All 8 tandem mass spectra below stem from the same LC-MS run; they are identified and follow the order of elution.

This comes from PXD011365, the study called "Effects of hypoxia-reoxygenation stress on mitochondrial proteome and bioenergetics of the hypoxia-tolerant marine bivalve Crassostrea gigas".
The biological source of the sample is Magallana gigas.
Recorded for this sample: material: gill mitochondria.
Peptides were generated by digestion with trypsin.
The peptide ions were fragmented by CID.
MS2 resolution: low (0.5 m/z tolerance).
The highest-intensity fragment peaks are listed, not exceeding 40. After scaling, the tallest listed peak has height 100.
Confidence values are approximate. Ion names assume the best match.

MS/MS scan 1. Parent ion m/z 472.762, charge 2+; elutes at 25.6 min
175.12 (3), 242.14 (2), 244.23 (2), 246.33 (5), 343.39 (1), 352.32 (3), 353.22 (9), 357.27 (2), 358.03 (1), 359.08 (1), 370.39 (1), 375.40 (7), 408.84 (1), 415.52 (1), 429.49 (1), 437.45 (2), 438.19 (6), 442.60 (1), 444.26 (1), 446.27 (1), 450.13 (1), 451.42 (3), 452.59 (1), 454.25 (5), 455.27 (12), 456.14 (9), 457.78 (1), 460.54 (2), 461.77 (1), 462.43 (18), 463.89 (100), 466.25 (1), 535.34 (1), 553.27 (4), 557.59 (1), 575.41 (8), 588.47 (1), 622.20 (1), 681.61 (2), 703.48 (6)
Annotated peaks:
175.12: y1 +R
246.33: y2 +A
375.40: y3 +E
462.43: y4 +S
575.41: y5 +L
703.48: y6 +Q
353.22: b3-NH3
553.27: b5-NH3
455.27: a4
463.89: p-H2O++
Likeliest peptide: QLQLSEAR
P(correct): 99%
Also possible: none close
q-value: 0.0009
Residues the ladder does not order: Q1-L2

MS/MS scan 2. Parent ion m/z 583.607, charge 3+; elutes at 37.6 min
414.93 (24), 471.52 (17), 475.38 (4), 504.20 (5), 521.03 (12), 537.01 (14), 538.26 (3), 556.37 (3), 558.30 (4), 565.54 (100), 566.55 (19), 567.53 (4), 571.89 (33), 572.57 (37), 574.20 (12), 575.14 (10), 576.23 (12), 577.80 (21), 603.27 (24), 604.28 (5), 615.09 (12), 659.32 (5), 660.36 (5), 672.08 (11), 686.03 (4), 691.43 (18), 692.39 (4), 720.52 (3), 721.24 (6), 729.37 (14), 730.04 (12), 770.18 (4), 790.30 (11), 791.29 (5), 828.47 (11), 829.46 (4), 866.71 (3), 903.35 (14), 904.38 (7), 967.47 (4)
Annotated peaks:
475.38: y4
576.23: y5 +T
691.43: y6 +D
828.47: y7 +H
414.93: y7++
471.52: y8++ +L
537.01: y9++ +M
565.54: y10++ +G
615.09: y11++ +V
672.08: y12++ +N
558.30: y5-H2O
504.20: b4-NH3
603.27: b5-NH3
659.32: b6-H2O
660.36: b6-NH3
790.30: b7-H2O
903.35: b8-H2O
521.03: b4 or b9-H2O++
729.37: y13++ or b13-H2O++
577.80: p-H2O+++
604.28: b5-NH3 isotope
692.39: y6 isotope
791.29: b7-H2O isotope
829.46: y7 isotope
904.38: b8-H2O isotope
Likeliest peptide: QYDNVGMLHDTNSVR
P(correct): 99%
Also possible: none close
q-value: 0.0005
Residues the ladder does not order: Q1-D3, N12-R15

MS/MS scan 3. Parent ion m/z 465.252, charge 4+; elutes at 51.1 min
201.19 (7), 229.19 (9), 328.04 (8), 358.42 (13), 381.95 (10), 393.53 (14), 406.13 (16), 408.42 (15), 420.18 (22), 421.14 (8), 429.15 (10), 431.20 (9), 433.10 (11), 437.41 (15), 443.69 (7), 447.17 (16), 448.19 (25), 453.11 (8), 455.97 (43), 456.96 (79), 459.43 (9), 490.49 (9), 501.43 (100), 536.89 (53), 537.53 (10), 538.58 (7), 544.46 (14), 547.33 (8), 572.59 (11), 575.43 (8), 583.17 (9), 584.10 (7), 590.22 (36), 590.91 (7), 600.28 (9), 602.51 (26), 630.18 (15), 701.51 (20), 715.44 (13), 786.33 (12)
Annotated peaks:
408.42: y7++
501.43: y9++ +AD
536.89: y10++ +A
572.59: y11++ +A
630.18: y12++ +D
600.28: b5
715.44: b6 +D
786.33: b7 +A
429.15: b8++ +A
456.96: y8-H2O++
453.11: b4-H2O
455.97: b9-H2O++
358.42: y10+++ or b6++
Likeliest peptide: LLDEEDAAADLEGIKKK
P(correct): 90%
Also possible: none close
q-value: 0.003
Residues the ladder does not order: L1-E5, A9-D10, L11-K17

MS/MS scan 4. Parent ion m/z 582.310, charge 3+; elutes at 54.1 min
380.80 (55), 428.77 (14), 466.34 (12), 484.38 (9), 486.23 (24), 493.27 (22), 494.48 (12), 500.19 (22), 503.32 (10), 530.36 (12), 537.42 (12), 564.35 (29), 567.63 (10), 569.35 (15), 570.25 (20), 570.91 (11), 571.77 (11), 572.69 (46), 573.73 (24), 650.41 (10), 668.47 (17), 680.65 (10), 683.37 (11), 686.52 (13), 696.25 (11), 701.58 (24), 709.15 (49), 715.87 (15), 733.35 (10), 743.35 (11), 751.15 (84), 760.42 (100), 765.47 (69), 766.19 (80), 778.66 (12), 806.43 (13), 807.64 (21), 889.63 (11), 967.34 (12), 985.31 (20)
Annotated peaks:
760.42: y7
380.80: y7++
530.36: y10++ +GLE
743.35: b8
428.77: b9++ +L
985.31: b10 +E
680.65: b13++ +PYN
484.38: b10-H2O++
500.19: y5 or b5
715.87: b14++ or y14++
Likeliest peptide: VESLASVGLEPYNAPAK
P(correct): 90%
Also possible: none close
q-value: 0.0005
Residues the ladder does not order: V1-V7, P11-N13, A14-K17

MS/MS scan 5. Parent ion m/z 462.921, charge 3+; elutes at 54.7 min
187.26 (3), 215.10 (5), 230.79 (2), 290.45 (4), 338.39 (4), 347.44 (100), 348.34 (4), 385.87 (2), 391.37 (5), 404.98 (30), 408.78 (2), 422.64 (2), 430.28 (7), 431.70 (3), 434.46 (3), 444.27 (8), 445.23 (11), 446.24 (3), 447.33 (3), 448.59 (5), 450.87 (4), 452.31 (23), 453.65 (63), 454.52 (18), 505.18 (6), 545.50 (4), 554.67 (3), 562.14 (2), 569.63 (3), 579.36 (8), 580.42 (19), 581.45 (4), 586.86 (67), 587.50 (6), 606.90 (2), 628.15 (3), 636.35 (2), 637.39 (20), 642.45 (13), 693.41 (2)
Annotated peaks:
579.36: y5
391.37: y7++ +AM
586.86: y10++ +YLD
637.39: y11++ +T
215.10: b2 +IT
404.98: b7++
Likeliest peptide: ITYLDAMHVPVK
P(correct): 99%
Also possible: none close
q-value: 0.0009
Residues the ladder does not order: Y3-D5, A6-M7, H8-K12

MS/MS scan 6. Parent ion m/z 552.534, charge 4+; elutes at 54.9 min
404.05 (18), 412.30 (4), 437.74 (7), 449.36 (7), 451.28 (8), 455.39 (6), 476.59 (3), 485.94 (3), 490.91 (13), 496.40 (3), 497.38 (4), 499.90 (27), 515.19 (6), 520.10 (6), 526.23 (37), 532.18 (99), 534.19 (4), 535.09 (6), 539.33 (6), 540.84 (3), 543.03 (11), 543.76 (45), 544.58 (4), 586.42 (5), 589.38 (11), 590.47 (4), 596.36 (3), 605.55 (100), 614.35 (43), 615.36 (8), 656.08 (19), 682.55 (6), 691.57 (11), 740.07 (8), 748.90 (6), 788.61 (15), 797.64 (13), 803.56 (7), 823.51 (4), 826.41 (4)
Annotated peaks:
404.05: y10+++
656.08: y11++ +T
691.57: y12++ +A
748.90: y13++ +D
797.64: y14++ +P
532.18: y14+++
451.28: b4
614.35: b5 +Y
826.41: b7 +PD
788.61: y14-H2O++
490.91: b9-H2O++
499.90: b9++ or y13+++
605.55: y10++ or y5
615.36: b5 isotope
Likeliest peptide: HSILYPDATPEQIHELTSR
P(correct): 99%
Also possible: none close
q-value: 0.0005
Residues the ladder does not order: H1-L4, P10-R19

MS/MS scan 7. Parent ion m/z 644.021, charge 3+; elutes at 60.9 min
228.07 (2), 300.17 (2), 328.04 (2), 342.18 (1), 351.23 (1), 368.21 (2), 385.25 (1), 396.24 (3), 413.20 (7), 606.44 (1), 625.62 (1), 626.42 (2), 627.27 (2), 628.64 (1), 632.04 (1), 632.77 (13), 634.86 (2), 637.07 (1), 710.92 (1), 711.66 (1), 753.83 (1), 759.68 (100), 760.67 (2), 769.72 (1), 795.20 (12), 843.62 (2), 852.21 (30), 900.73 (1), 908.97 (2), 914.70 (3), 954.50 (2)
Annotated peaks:
759.68: y15++
795.20: y16++ +A
852.21: y17++ +N
228.07: b2 +LN
413.20: b4 +NA
396.24: b4-NH3
626.42: a7
Likeliest peptide: LNNAPGSNFVSAAKELGLK
P(correct): 90%
Also possible: none close
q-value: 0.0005
Residues the ladder does not order: L1-N2, P5-K19

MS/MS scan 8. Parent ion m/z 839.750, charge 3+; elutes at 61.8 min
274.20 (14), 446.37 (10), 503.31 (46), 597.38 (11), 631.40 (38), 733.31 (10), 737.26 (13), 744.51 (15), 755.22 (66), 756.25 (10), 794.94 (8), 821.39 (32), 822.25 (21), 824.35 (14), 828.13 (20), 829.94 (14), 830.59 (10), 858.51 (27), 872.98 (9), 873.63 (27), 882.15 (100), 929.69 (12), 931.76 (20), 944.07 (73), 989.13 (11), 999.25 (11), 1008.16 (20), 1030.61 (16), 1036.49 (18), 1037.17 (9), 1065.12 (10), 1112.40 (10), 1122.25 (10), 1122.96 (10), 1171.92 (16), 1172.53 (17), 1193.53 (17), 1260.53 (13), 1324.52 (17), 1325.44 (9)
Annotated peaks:
274.20: y2 +VR
446.37: y4 +GD
503.31: y5 +G
631.40: y6 +Q
858.51: y8 +NL
929.69: y9 +A
1030.61: y10 +T
882.15: y18++
931.76: y19++ +V
989.13: y20++ +D
755.22: b6
1324.52: b13
794.94: b15++ +YT
830.59: b16++ +A
944.07: b18++ +NL
1008.16: b19++ +Q
1036.49: b20++ +G
1065.12: b21++ +G
1122.96: b22++ +D
1172.53: b23++ +V
872.98: y18-H2O++
737.26: b6-H2O
824.35: b7-H2O
821.39: b16-H2O++
999.25: b19-H2O++
597.38: y11++ or b12-H2O++
744.51: y7 or b14++
756.25: b6 isotope
1325.44: b13 isotope
Likeliest peptide: LYYTDVSPTGGGIYTANLQGGDVR
P(correct): 99%
Also possible: none close
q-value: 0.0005
Residues the ladder does not order: L1-T4, S7-I13, N17-L18